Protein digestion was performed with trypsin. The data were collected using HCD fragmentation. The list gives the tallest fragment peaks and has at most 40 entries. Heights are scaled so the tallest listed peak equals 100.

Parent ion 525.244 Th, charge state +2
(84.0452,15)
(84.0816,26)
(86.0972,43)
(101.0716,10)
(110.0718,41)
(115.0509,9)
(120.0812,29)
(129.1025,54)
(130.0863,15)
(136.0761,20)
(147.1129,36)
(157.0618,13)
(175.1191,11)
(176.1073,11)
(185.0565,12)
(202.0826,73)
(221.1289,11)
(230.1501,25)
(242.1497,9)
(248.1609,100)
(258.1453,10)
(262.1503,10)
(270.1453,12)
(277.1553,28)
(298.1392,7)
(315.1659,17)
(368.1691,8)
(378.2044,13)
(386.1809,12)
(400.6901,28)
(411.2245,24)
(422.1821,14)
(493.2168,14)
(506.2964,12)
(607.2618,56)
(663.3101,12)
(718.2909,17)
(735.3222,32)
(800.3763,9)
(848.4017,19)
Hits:
1) SNLQNAC[+57.0215]SR (99%)
PTMs: carbamidomethylation on C7
Matched intensity: 39%
Backbone bonds with an ion: 7 of 8
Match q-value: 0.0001
Measured neutral mass: 1048.473 Da
Order taken from the database: S1-N2
Annotated peaks: b2 at 202.08 | y5 at 607.26 | imm. L/I at 86.10 | y6 at 735.32 | y7 at 848.40 | b3 at 315.17 | y6-17 at 718.29 | imm. Q-17 at 84.05 | y3 at 422.18 | y4 at 493.22 | b2-17 at 185.06 | y1 at 175.12 | y2 at 262.15 | imm. Q at 101.07 | y6^2 at 368.17 | b3-17 at 298.14